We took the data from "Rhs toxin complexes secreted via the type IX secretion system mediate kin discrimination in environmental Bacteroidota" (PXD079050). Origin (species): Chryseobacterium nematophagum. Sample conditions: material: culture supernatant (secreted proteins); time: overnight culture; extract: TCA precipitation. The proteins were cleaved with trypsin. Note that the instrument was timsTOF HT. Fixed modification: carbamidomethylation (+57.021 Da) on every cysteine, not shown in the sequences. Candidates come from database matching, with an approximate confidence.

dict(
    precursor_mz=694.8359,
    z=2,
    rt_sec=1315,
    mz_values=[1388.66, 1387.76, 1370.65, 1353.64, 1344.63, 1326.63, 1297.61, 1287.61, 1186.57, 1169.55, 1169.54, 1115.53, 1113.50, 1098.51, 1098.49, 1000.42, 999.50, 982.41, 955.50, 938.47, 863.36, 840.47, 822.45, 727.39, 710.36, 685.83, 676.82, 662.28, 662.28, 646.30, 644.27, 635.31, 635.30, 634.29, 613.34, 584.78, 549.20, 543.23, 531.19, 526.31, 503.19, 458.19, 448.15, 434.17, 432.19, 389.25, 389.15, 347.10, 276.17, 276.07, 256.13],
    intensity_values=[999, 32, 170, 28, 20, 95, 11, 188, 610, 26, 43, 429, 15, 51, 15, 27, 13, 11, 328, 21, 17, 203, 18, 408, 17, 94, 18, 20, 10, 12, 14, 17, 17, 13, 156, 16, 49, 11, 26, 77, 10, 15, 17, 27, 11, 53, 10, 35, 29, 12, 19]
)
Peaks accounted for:
276.17 y2
389.25 y3
526.31 y4
613.34 y5
727.39 y6
840.47 y7
955.50 y8
1115.53 y9
1186.57 y10
1287.61 y11
434.17 b4
549.20 b5
662.28 b6
863.36 b8
1000.42 b9
1113.50 b10
710.36 y6-NH3
938.47 y8-NH3
1098.51 y9-NH3
1169.54 y10-NH3
584.78 y10-H2O^2+
635.30 y11-H2O^2+
256.13 b3-H2O
531.19 b5-H2O
644.27 b6-H2O
982.41 b9-H2O
634.29 a6
685.83 precursor-H2O^2+
1388.66 precursor
276.07 int CD
347.10 int ACD
389.15 int CDI
448.15 int TACD
503.19 int CDIN
Candidate: TTACDINSHITR
Certainty: firm, 99%
Lower-ranked matches: none
Monoisotopic mass: 1387.6514 Da; Precursor mass error: +4.2 ppm; Source protein: T9SS C-terminal target domain-containing protein (D1632_00030, A0A3M7LGI3); Location: 128-139; Order not fixed by the main ion series: T11-R12